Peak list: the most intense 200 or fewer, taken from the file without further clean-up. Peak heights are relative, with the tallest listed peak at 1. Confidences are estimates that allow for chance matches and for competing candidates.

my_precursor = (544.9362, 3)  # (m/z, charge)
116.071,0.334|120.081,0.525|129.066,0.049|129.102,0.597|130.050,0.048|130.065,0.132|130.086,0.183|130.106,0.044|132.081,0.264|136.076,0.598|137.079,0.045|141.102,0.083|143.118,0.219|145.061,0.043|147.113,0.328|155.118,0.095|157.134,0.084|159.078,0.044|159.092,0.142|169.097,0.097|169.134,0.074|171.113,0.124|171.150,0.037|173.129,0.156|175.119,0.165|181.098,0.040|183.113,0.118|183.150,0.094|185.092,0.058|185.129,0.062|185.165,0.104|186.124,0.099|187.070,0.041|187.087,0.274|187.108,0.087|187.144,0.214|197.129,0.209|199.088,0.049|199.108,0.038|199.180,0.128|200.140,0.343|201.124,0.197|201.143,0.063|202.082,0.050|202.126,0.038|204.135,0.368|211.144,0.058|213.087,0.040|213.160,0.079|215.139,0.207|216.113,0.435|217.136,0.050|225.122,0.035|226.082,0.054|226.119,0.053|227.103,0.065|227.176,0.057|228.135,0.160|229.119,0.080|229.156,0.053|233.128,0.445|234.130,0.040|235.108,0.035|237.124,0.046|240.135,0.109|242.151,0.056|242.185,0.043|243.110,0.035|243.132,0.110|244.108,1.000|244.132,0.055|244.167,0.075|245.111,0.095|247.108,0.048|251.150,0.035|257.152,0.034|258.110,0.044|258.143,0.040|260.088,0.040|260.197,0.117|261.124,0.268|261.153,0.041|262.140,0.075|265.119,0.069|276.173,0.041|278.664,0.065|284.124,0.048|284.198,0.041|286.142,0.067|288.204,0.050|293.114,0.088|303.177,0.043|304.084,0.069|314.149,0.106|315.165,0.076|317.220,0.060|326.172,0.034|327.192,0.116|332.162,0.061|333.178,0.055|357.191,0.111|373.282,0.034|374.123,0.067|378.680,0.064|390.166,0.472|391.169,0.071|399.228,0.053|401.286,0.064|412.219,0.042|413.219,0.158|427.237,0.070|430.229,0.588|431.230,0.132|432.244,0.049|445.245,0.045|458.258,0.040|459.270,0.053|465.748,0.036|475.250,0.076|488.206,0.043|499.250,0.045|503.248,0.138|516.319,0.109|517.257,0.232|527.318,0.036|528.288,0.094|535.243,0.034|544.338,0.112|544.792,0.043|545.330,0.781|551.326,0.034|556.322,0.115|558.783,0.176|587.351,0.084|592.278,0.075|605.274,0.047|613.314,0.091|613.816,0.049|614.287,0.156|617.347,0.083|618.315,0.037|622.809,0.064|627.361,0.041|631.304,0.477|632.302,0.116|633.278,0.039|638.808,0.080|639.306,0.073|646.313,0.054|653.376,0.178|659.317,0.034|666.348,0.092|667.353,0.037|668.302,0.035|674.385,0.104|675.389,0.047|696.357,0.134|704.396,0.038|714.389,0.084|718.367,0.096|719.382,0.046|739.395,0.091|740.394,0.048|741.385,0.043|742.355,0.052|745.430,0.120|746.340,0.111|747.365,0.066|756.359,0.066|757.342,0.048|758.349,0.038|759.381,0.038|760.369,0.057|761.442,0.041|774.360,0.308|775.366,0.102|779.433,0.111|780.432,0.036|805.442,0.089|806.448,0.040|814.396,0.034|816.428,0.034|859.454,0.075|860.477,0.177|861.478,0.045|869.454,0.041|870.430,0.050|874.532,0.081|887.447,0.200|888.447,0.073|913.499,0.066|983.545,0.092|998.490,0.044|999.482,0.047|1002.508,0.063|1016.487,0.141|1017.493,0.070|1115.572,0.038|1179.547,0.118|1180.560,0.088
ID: GWLPYEIE(+14.02)NSPEGK [90%]
Error: +2.2 ppm | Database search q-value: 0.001 | Precursor neutral mass: 1631.787 Da
Peaks accounted for:
| m/z | ion |
|---|---|
| 244.11 | b(2) |
| 136.08 | imm(Y) |
| 129.10 | y(1)-H2O |
| 430.23 | y(4) |
| 631.30 | y(6) |
| 390.17 | internal-PYE |
| 216.11 | a(2) |
| 204.14 | y(2) |
| 147.11 | y(1) |
| 774.36 | y(7) |
| 517.26 | y(5) |
| 887.45 | y(8) |
| 130.09 | y(1)-NH3 |
| 614.29 | y(6)-NH3 |
| 159.09 | imm(W) |
| 1016.49 | y(9) |
| 503.25 | internal-LPYE |
| 431.23 | y(4) isotope |
| 1179.55 | y(10) |
| 632.30 | y(6) isotope |
| 357.19 | b(3) |
| 746.34 | b(6) |
| 775.37 | y(7) isotope |
| 186.12 | y(2)-H2O |
| 245.11 | b(2) isotope |
| 1180.56 | y(10) isotope |
| 187.11 | y(2)-NH3 |
| 638.81 | y(11)++ |
| 315.17 | y(3)-H2O |
| 888.45 | y(8) isotope |
| 639.31 | y(11)++ isotope |
| 391.17 | internal-PYE isotope |
| 1017.49 | y(9) isotope |
| 756.36 | y(7)-H2O |
| 378.68 | y(7)-H2O++ |
| 333.18 | y(3) |
| 870.43 | y(8)-NH3 |
| 284.12 | internal-PEG |
| 757.34 | y(7)-NH3 |
| 137.08 | imm(Y) isotope |
| 499.25 | y(5)-H2O |
| 998.49 | y(9)-H2O |
| 412.22 | y(4)-H2O |
| 758.35 | y(7)-NH3 isotope |

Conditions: Organism of origin: Maribacter sp. MAR_2009_72. The sample: strain: MAR_2009_72 (DSM 29384); material: cells; medium: HaHa_100V with 0.3 g/L casamino acids; treatment: galactose; dose: 2 g/L; time: harvest at OD600 0.25. Proteolysis was carried out with trypsin. Instrument used: Q Exactive HF. Fragmentation used: HCD.